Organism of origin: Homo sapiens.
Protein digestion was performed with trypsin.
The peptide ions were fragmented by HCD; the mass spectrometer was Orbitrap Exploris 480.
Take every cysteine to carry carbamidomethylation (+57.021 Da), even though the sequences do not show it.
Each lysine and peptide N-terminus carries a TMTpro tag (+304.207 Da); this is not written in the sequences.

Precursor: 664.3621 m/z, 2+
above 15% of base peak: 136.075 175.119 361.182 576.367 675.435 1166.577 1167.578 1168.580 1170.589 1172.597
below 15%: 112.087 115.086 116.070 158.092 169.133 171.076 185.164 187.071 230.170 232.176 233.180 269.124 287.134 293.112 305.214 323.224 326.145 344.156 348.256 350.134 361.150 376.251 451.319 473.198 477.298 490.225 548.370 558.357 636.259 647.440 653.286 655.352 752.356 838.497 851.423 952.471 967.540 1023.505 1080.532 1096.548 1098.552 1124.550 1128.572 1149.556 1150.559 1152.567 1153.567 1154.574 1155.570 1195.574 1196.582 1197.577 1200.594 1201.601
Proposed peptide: ATVVYQ[Deamidated]GER, firm, 99%
Theoretical neutral mass: 1326.7104 Da
Precursor error: -0.6 ppm
Intensity explained: 37%
Bonds covered: 7 of 8
Protein: Beta-2-glycoprotein 1 (APOH, P02749)
Residues: 271-279
Fragment assignments:
112.087: imm R-NH3
136.075: imm Y
158.092: y1-NH3+
175.119: y1+
287.134: y2-NH3+
305.214: whole tag
344.156: y3-NH3+
348.256: a1+
350.134: YQ[Deamidated]G internal
361.182: y3+
376.251: b1+
473.198: y4-NH3+
477.298: b2+
490.225: y4+
548.370: a3+
558.357: b3-H2O+
576.367: b3+
636.259: y5-NH3+
647.440: a4+
653.286: y5+
655.352: parent-H2O++
675.435: b4+
752.356: y6+
838.497: b5+
851.423: y7+
952.471: y8+
967.540: b6+